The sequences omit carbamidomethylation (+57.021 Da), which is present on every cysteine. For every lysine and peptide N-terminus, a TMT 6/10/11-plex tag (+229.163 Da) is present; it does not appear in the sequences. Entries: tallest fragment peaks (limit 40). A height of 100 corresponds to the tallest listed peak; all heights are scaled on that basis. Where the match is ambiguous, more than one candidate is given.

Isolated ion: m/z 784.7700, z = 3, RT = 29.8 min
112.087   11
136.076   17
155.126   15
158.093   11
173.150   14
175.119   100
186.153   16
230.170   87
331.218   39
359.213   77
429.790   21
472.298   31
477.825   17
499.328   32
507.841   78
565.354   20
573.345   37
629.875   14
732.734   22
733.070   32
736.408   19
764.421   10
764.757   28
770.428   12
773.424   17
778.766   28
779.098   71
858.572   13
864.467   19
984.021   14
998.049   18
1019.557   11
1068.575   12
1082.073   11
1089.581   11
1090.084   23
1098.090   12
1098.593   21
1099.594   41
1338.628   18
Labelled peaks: y1 (175.119), y5 (858.572), y5²⁺ (429.790), y6²⁺ (507.841), y7²⁺ (565.354), y8²⁺ (629.875), b1 (359.213), b2 (472.298), b3 (573.345), b4 (736.408), b5 (864.467), b9 (1338.628), y1-NH3 (158.093), y6-NH3²⁺ (499.328), a1 (331.218), parent-H2O³⁺ (778.766), parent-NH3³⁺ (779.098), imm R-NH3 (112.087), imm Y (136.076), whole tag (230.170)
Best candidate: ELTYQTEEDRKNVLR, 99%
Chemical formula: C96[13C]8H172N26[15N]2O33
Monoisotopic mass: 2351.2851 Da
Intensity explained: 68%
Backbone bonds with an ion: 10 of 14
Stretches of unproven order: T6-E7, K11-L14

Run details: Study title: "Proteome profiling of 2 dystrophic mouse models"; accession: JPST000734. Biological source: Mus musculus. Sample details: strain: C57BL/6 background; material: tibialis anterior muscle; health: mixed: healthy and Duchenne muscular dystrophy models; time: 16 weeks of age; multiplexed genotypes: wild type, mdx, mdx52 (3 mice each); fraction: IEF fraction 70. Digestion enzyme: trypsin. Spectra were acquired by HCD fragmentation; the instrument was Q Exactive.